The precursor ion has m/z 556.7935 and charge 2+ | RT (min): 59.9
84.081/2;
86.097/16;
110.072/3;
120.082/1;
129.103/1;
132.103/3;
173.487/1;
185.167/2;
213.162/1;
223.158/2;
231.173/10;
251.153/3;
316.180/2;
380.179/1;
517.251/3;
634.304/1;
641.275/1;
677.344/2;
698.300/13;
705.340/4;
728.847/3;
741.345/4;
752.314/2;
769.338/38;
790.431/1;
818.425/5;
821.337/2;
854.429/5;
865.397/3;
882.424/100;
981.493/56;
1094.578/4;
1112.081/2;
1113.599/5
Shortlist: {"HLM[Oxidation]ENGALVL": "99%"}
Molecular formula: C48H81N13O15S
Matched intensity: 90%
Bond coverage: 6 of 9
Source protein: Protein FAM118B (FAM118B, Q9BPY3)
Peak annotations: 882.424 = b8 | 981.493 = b9 | 769.338 = b7 | 86.097 = imm L/I | 698.300 = b6 | 231.173 = y2 | 818.425 = b8-CH4SO | 854.429 = a8 | 705.340 = b7-CH4SO | 741.345 = a7 | 251.153 = b2 | 110.072 = imm H | 865.397 = b8-NH3 | 132.103 = y1 | 752.314 = b7-NH3 | 223.158 = a2 | 380.179 = b3-H2O | 213.162 = y2-H2O | 634.304 = b6-CH4SO | 641.275 = b5

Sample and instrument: organism=Homo sapiens. Enzyme: none (no digestion step). The spectra were recorded on Orbitrap Fusion.